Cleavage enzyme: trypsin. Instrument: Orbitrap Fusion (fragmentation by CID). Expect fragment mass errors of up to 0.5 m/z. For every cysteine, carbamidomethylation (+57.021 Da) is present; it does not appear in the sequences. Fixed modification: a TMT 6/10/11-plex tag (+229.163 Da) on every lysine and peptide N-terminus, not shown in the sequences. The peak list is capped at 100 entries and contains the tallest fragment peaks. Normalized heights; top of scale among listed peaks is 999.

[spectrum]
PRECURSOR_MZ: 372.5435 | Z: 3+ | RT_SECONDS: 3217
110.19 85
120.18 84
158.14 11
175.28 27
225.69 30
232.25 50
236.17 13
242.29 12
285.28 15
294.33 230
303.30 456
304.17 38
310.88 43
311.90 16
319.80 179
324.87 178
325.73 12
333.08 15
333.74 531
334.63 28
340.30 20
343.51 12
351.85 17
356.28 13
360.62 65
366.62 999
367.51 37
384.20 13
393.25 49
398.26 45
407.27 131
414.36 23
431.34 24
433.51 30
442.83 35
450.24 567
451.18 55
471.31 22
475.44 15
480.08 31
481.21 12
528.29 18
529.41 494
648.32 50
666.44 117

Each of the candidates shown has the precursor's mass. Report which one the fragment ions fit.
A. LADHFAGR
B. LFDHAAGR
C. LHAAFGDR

A

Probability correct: 99%
Peak annotations: imm(H) 110.19; imm(F) 120.18; y1+ 175.28; y4++ 225.69; y2+ 232.25; y5++ 294.33; y3+ 303.30; b4-H2O++ 324.87; b4++ 333.74; parent-H2O+++ 366.62; b5-H2O++ 398.26; b5++ 407.27; b2+ 414.36; b6++ 442.83; y4+ 450.24; y4+ isotope 451.18; b7++ 471.31; b3+ 529.41; b4+ 666.44